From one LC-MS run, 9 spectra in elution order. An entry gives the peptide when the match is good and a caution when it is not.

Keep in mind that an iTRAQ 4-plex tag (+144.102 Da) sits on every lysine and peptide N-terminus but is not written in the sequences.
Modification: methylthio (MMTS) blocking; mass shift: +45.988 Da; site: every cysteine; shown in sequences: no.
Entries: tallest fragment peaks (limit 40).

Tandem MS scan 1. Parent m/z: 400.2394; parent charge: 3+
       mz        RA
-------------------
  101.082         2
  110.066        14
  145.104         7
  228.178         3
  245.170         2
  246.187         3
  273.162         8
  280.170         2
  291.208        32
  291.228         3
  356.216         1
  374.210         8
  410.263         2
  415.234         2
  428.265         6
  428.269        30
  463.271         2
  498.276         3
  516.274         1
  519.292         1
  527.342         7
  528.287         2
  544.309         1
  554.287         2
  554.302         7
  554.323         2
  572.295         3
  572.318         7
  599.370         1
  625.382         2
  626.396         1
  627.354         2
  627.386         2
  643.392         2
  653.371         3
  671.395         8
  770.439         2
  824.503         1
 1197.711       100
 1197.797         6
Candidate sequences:
1. QAATLAAHK (uncertain, 50%)
2. anything else (uncertain, 50%)
Peaks accounted for:
  428.269 y2
  428.265 y7(2+)
  498.276 b4-H2O
  245.170 a1
  415.234 b3
  410.263 y2-H2O

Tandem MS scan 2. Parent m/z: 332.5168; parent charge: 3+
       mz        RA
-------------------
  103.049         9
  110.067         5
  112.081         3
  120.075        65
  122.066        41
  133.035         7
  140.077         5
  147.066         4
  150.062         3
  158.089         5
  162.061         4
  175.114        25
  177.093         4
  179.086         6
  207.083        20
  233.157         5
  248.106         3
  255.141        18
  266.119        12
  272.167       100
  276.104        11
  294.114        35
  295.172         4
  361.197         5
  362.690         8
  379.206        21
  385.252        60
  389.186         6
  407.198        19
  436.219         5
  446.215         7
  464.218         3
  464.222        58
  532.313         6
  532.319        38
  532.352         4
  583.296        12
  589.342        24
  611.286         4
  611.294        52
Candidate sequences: not identified

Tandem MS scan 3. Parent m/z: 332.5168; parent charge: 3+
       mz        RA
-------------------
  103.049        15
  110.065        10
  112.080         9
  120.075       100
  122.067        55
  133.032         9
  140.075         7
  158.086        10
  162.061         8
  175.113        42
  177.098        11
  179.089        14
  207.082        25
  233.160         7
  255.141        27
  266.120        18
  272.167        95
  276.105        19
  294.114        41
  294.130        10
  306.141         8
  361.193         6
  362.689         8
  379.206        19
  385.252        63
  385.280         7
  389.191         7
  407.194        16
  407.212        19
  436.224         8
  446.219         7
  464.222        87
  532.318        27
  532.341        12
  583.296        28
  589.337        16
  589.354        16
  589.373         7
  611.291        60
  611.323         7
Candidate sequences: unknown

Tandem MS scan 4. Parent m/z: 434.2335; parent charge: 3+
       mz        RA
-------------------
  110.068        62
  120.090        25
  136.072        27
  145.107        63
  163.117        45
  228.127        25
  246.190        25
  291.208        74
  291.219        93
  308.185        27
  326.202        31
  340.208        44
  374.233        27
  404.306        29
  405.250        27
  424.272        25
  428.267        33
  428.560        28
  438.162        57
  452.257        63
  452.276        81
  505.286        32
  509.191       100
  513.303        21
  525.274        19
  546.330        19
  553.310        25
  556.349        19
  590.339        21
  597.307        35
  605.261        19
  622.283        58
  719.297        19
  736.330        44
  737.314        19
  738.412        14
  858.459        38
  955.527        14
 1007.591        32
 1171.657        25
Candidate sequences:
1. LGHLNLACNR (favoured, 75%)
2. anything else (outside chance, 25%)
Peaks accounted for:
  509.191 y4
  452.276 b3
  622.283 y5
  438.162 y3
  340.208 b5(2+)
  736.330 y6
  428.560 parent-NH3(3+)
  605.261 y5-NH3
  719.297 y6-NH3

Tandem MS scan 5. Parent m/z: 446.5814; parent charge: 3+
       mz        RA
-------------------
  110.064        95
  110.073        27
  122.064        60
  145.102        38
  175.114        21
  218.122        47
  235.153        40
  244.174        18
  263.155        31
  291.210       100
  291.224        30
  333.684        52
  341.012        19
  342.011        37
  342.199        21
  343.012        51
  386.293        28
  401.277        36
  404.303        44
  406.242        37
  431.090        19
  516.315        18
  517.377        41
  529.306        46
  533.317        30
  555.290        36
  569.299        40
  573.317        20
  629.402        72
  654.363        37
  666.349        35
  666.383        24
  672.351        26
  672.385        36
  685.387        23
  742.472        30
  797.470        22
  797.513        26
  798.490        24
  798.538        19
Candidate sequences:
1. FPPSVPYDK (probable, 85%)
2. anything else (outside chance, 15%)
PTMs: only the fixed ones
Peaks accounted for:
  333.684 y4(2+)
  569.299 y3
  406.242 y2
  672.385 b5
  666.349 y4
  573.317 b4

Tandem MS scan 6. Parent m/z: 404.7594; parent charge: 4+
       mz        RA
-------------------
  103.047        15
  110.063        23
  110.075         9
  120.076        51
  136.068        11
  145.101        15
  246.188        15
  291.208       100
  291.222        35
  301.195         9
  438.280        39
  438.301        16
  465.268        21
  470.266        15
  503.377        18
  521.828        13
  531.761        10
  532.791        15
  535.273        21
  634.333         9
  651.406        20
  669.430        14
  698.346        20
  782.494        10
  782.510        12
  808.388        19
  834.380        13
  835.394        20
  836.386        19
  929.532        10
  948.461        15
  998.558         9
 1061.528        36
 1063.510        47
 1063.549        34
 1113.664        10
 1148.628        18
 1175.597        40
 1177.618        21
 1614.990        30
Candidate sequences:
1. RPLASIM(ox)LAVLK (uncertain, 45%)
2. anything else (uncertain, 55%)
Peaks accounted for:
  465.268 b7(2+)
  651.406 b5-H2O
  929.532 b7
  1113.664 b9
  782.494 b6

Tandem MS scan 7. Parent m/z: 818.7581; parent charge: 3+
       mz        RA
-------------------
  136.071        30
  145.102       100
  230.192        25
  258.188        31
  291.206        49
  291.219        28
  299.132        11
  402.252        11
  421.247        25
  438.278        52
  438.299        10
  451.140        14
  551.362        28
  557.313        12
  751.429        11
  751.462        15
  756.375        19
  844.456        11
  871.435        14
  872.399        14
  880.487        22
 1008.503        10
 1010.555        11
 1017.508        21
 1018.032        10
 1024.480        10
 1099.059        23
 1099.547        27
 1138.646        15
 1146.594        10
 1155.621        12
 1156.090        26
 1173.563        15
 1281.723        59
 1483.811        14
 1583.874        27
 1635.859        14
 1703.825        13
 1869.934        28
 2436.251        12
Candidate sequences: no peptide assigned

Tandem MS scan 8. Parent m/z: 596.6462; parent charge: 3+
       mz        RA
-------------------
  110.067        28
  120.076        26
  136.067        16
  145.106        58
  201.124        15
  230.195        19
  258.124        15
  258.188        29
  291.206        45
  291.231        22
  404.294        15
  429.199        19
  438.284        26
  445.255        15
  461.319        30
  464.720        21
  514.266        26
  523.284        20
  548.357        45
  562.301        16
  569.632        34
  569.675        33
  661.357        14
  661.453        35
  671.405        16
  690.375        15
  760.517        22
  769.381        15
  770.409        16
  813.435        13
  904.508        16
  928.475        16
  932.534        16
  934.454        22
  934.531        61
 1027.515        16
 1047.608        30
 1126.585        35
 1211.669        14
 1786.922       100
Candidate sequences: no peptide assigned

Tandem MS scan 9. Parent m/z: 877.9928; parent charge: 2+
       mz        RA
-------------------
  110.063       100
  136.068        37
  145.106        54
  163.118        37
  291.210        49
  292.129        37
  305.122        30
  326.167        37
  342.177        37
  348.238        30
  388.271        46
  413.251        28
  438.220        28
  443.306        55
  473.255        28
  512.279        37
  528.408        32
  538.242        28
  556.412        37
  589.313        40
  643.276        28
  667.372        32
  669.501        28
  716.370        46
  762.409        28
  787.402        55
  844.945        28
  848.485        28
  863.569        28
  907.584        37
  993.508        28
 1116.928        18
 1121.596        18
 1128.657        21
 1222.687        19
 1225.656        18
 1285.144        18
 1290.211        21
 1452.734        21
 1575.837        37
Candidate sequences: not identified

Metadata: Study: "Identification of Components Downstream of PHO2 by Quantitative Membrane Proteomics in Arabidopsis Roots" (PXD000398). Source species: Arabidopsis thaliana. Recorded for this sample: material: root; fraction: SCX fraction 48. The peptides result from digestion with trypsin. Instrument | TripleTOF 5600.